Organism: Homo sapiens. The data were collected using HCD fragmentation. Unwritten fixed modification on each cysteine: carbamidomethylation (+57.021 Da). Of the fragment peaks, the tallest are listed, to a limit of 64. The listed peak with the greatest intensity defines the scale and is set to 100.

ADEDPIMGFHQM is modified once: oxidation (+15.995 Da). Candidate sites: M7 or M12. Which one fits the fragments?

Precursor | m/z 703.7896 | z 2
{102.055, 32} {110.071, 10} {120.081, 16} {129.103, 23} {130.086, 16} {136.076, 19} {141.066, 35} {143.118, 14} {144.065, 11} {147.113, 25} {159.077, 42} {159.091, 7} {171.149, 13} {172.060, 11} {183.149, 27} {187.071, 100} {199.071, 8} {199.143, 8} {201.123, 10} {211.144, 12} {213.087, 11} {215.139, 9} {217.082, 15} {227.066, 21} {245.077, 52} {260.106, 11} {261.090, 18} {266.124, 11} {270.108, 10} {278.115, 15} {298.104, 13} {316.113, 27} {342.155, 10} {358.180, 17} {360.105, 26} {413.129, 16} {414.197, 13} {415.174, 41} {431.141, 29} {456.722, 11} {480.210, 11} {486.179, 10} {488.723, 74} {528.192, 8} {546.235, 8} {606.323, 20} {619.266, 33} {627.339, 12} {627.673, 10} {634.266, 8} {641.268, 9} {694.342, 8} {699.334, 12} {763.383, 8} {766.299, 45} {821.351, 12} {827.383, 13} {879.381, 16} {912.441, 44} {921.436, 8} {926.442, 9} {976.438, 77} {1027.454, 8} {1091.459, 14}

When tested against y2 at 278.115, y3 at 415.174 and y5 at 619.266, the placement at M7 holds and the placement at M12 does not. The modification is located at M7, i.e. ADEDPIM(ox)GFHQM.

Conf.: 99%
Marked peaks: 278.115 is y2, 415.174 is y3, 619.266 is y5, 766.299 is y6, 879.381 is y7, 976.438 is y8, 488.723 is y8++, 1091.459 is y9, 546.235 is y9++, 187.071 is b2, 316.113 is b3, 431.141 is b4, 528.192 is b5, 641.268 is b6, 260.106 is y2-H2O, 261.090 is y2-NH3, 912.441 is y8-CH4SO, 456.722 is y8-CH4SO++, 480.210 is y8-NH3++, 298.104 is b3-H2O, 413.129 is b4-H2O, 159.077 is a2, 183.149 is PI-CO internal, 211.144 is PI internal, 213.087 is DP internal, 217.082 is DE-CO internal, 227.066 is DE-H2O internal, 245.077 is DE internal, 266.124 is HQ internal, 342.155 is GFH internal, 358.180 is PIM(ox) internal, 360.105 is DED internal, 102.055 is immonium E, 110.071 is immonium H, 120.081 is immonium F